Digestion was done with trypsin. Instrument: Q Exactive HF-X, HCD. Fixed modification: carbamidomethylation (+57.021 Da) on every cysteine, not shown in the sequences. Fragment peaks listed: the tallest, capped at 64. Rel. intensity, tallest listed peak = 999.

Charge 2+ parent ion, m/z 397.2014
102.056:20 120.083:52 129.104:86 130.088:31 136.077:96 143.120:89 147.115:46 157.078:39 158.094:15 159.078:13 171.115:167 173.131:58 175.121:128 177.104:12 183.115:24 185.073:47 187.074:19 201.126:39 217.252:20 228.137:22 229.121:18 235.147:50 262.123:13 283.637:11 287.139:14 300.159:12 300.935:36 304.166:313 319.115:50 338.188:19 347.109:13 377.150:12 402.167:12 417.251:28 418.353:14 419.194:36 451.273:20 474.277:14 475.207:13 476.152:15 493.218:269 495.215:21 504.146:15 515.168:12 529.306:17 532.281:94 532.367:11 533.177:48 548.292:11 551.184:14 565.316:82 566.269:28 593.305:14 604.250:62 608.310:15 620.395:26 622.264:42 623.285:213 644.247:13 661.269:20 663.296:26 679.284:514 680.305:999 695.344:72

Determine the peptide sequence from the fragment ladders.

Taking the precursor at m/z 397.2014 with its charge of 2+, we get a neutral mass of 792.388 Da.

Beginning at water plus a proton (19.018), read the y ions from the C-terminus:
y1 175.121: +156.103 = R
y2 304.166: +129.045 = E
y3 419.194: +115.028 = D
y4 566.269: +147.075 = F
y5 623.285: +57.016 = G
y6 680.305: +57.020 = G
Final y -> MH+: 113.09 = L/I

b series (read from the N-terminus; start 1.007, a proton):
b2 171.115: +170.108 = a gap consistent with A + V, or G + L/I
b3 228.137: +57.022 = G

The peptide IGGFDER is the match, with a theoretical mass of 792.377 Da. Note that the steps do not separate L from I.

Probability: 99%
Labelled peaks:
mz,ion
102.056,immonium E
120.083,immonium F
143.120,a2
158.094,y1-NH3
171.115,b2
175.121,y1
228.137,b3
262.123,GGF internal
283.637,y4++
287.139,y2-NH3
304.166,y2
377.150,GGFD internal
402.167,y3-NH3
419.194,y3
566.269,y4
623.285,y5
680.305,y6